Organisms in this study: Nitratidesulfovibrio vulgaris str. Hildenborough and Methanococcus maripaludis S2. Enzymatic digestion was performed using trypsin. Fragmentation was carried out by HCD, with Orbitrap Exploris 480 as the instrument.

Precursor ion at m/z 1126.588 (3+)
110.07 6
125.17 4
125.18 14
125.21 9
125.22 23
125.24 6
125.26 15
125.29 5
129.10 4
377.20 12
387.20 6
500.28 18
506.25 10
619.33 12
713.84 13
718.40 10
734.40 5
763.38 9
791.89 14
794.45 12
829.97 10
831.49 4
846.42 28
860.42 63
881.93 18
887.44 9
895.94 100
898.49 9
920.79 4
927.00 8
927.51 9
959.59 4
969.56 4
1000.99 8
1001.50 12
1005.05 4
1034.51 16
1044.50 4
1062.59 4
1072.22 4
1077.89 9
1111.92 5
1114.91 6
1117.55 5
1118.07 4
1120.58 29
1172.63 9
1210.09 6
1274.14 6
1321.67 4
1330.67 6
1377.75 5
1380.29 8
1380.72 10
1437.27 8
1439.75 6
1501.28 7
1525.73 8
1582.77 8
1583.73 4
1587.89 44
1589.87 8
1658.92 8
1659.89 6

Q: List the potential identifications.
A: RTEIPHANDTSFGVGHAPLSTTEKIVLETEK
Match confidence: high

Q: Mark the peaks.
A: 377.20: y3, 506.25: y4, 619.33: y5, 718.40: y6, 831.49: y7, 959.59: y8, 1377.75: y12, 1587.89: y14, 794.45: y14(2+), 1658.92: y15, 829.97: y15(2+), 898.49: y16(2+), 927.00: y17(2+), 1005.05: y19(2+), 1172.63: y22(2+), 1439.75: y27(2+), 387.20: b3, 500.28: b4, 734.40: b6, 1034.51: b9, 713.84: b13(2+), 1525.73: b14, 763.38: b14(2+), 1582.77: b15, 791.89: b15(2+), 860.42: b16(2+), 895.94: b17(2+), 1000.99: b19(2+), 1044.50: b20(2+), 1210.09: b23(2+), 1274.14: b24(2+), 1330.67: b25(2+), 1501.28: b28(2+), 129.10: y1-H2O, 1117.55: b10-H2O, 1321.67: b25-H2O(2+), 1120.58: parent-H2O(3+), 110.07: Imm-H

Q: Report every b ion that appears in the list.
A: b3, b4, b6, b9, b13, b14, b15, b16, b17, b19, b20, b23, b24, b25 and b28.

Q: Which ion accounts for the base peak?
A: The signal at m/z 895.94 corresponds to b17(2+), namely the first 17 residues (RTEIPHANDTSFGVGHA), charge 2+.

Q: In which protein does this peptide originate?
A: S-adenosylmethionine synthase (mat, P0CW63, Methanococcus maripaludis), residues 155 to 185.

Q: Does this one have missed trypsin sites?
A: Total missed: 2 (after R1 and K24).